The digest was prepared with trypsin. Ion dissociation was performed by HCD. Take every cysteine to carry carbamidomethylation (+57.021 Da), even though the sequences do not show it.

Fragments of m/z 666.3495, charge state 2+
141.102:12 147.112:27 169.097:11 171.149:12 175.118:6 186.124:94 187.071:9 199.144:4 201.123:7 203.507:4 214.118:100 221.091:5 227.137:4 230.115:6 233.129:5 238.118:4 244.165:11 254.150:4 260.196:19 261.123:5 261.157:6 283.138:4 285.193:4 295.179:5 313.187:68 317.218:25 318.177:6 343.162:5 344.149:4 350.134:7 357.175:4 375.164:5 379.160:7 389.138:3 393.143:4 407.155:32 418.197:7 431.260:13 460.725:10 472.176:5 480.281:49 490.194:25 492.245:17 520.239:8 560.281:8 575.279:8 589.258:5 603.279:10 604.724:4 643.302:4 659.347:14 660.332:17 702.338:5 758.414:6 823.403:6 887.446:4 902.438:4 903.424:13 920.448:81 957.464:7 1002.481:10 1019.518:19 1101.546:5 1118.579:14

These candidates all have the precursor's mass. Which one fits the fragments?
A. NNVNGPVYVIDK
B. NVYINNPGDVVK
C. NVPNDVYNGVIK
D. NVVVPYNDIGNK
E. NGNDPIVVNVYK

Choice D, NVVVPYNDIGNK. b and y ion matches: 2 for A, 3 for B, 4 for C, 12 for D and 1 for E.

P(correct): 0.99
Ion assignments:
- 214.118: b2
- 186.124: a2
- 920.448: y8
- 313.187: b3
- 147.112: y1
- 490.194: internal PYND
- 1019.518: y9
- 660.332: y6
- 1118.579: y10
- 431.260: y4
- 903.424: y8-NH3
- 171.149: internal VV-CO
- 603.279: internal PYNDI
- 460.725: y8(2+)
- 1002.481: y9-NH3
- 318.177: y3
- 261.157: y2
- 823.403: y7
- 343.162: internal NDI
- 295.179: b3-H2O
- 261.123: internal PY
- 233.129: internal PY-CO
- 375.164: internal PYN
- 1101.546: y10-NH3
- 643.302: y6-NH3
- 199.144: internal VV
- 902.438: y8-H2O
- 285.193: a3
- 393.143: internal YND